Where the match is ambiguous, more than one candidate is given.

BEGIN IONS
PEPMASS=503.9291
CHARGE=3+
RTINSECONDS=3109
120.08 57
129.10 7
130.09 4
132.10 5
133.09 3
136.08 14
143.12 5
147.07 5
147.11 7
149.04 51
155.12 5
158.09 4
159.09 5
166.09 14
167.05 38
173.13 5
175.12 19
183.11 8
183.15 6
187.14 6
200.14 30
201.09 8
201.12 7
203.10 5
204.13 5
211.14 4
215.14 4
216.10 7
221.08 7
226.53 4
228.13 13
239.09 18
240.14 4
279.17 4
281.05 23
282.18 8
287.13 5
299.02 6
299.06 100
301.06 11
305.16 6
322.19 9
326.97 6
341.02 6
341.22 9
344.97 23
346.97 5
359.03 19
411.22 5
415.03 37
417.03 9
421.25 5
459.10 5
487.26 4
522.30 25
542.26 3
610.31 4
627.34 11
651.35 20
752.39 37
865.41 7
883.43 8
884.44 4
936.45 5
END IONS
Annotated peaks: y1 at 175.12, y2 at 322.19, y3 at 421.25, y4 at 522.30, y5 at 651.35, y6 at 752.39, y7 at 883.43, b2 at 228.13, b3 at 341.22, b6 at 627.34, y1-17 at 158.09, y2-17 at 305.16, y7-18 at 865.41, y8-18 at 936.45, b6-17 at 610.31, a2 at 200.14, internal TNA at 287.13, imm F at 120.08
Candidate peptides:
#1 NLLTNAMTETVFR - 99%
Modifications: none
Theoretical neutral mass: 1508.7657 Da
Precursor mass error: -0.2 ppm
Explained intensity: 34%
Order not fixed by the main ion series: N1-L2, T4-A6

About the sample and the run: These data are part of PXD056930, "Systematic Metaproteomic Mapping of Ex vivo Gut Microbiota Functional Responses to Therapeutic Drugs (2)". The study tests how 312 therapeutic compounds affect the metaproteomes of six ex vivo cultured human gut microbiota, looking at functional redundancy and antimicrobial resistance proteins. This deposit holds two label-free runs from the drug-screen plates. Proteins were cut into peptides with trypsin. Setup: Orbitrap Exploris 480, HCD.